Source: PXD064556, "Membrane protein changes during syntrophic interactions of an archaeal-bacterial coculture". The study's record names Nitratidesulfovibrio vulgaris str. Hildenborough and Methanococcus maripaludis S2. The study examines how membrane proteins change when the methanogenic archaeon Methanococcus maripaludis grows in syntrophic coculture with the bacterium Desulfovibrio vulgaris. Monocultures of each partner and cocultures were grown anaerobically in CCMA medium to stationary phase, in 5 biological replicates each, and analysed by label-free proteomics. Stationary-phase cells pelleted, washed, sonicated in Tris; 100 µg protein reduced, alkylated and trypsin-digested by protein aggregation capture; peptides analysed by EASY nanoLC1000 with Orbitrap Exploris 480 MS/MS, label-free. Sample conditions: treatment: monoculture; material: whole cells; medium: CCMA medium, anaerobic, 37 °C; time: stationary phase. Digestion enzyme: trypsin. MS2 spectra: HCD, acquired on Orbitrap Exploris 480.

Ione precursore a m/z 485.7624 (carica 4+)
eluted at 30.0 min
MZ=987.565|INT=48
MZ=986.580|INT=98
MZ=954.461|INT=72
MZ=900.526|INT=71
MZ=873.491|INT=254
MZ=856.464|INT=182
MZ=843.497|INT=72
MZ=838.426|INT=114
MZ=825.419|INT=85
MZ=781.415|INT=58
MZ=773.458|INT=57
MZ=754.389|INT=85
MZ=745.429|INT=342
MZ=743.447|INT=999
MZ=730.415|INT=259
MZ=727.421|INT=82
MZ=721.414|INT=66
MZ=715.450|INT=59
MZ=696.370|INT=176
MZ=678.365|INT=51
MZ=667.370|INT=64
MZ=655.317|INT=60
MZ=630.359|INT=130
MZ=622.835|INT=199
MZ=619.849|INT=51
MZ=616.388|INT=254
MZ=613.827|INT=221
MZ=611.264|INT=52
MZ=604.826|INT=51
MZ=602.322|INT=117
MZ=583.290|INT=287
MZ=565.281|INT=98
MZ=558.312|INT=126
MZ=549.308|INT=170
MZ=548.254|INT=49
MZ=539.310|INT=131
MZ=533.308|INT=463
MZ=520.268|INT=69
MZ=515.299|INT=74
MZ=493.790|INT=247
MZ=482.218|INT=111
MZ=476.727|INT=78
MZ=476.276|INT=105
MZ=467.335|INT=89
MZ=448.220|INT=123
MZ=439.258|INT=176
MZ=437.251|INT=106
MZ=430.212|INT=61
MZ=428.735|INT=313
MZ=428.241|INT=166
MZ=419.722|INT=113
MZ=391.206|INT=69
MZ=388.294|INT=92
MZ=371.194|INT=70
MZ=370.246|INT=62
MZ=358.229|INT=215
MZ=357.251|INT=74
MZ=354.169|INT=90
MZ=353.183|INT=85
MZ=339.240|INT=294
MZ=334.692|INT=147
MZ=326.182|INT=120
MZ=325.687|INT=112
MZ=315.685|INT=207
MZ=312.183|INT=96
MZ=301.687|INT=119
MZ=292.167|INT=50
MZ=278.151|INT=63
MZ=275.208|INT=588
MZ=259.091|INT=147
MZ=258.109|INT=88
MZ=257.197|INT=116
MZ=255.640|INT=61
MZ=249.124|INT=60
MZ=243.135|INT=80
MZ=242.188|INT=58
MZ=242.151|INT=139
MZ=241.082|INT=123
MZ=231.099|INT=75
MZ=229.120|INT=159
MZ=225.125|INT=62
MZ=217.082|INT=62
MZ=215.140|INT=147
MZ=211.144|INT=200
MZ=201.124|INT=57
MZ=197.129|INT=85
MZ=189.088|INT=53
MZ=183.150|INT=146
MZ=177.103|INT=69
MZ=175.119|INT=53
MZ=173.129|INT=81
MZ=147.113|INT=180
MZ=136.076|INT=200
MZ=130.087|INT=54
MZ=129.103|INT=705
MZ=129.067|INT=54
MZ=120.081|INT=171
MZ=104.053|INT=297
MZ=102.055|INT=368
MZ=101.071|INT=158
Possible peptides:
1. YKGFSLEELQEMPIKK (confident, 99%)
Elemental formula: C89H142N20O26S | Mass error: +4.1 ppm | Explained intensity: 49% | Taxon: Methanococcus maripaludis
Ion assignments:
147.113	y1
275.208	y2
388.294	y3
616.388	y5
745.429	y6
873.491	y7
437.251	y7²⁺
986.580	y8
493.790	y8²⁺
558.312	y9²⁺
622.835	y10²⁺
292.167	b2
583.290	b5
696.370	b6
825.419	b7
954.461	b8
129.103	y1-H2O
130.087	y1-NH3
257.197	y2-H2O
467.335	y4-H2O
727.421	y6-H2O
856.464	y7-NH3
428.241	y7-H2O²⁺
428.735	y7-NH3²⁺
549.308	y9-H2O²⁺
613.827	y10-H2O²⁺
565.281	b5-H2O
678.365	b6-H2O
339.240	int(PIK)
353.183	int(ELQ-H2O)
371.194	int(ELQ)
101.071	immonium Q
102.055	immonium E
104.053	immonium M
120.081	immonium F
136.076	immonium Y